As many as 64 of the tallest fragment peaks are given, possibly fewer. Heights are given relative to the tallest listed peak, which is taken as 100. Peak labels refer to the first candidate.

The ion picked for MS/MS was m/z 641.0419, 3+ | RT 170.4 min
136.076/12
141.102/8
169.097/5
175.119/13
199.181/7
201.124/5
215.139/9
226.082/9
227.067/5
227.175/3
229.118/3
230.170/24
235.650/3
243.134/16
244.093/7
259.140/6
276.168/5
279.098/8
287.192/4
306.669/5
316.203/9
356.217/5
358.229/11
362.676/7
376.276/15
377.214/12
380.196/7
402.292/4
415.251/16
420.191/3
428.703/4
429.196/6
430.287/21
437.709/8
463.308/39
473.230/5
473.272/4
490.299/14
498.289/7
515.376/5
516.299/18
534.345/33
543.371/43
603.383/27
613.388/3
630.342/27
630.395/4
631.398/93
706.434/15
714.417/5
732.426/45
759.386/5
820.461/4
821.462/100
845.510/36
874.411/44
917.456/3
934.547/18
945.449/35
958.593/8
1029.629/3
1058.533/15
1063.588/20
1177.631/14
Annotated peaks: y1 +K(+229.16) 376.28, y2 +S 463.31, y3 +A 534.35, y4 +P 631.40, y4(2+) 316.20, b2 +(+229.16)-SL 430.29, b3 +L 543.37, b4 +Y 706.43, b5 +D 821.46, b6 +L 934.55, b7 +E 1063.59, b8 +N 1177.63, y4-H2O 613.39, a2 402.29, a3 515.38, int(PA-CO) 141.10, int(PA) 169.10, int(LL-CO) 199.18, int(DL-CO) 201.12, int(LE-CO) 215.14, int(EN-H2O) 226.08, int(LL) 227.18, int(DL) 229.12, int(LE) 243.13, int(EN) 244.09, int(YD) 279.10, immonium Y 136.08, cleaved tag 230.17
First choice: (+229.16)-SLLYDLENLPASK(+229.16) (prob. 99%)
Molecular formula: C82[13C]8H147N17[15N]2O26; Calculated monoisotopic mass: 1920.0974 Da; Precursor mass error: +3.4 ppm; Share of listed intensity explained: 56%; Bonds covered: 11 of 12; Protein: Actin-related protein 2/3 complex subunit 2 (ARPC2, O15144); Organism: Homo sapiens; Observed mass: 1920.104 Da; Specificity: one end was not made by the enzyme

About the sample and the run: The biological material was derived from Homo sapiens. Recorded for this sample: material: lung tissue; clinical group: never-smoker lung adenocarcinoma without EGFR or ALK alteration; extract: tryptic peptides, high-pH reversed-phase fraction, global proteome; fraction: 9. Peptides were generated by digestion with trypsin. Spectra were recorded on Q Exactive using HCD fragmentation.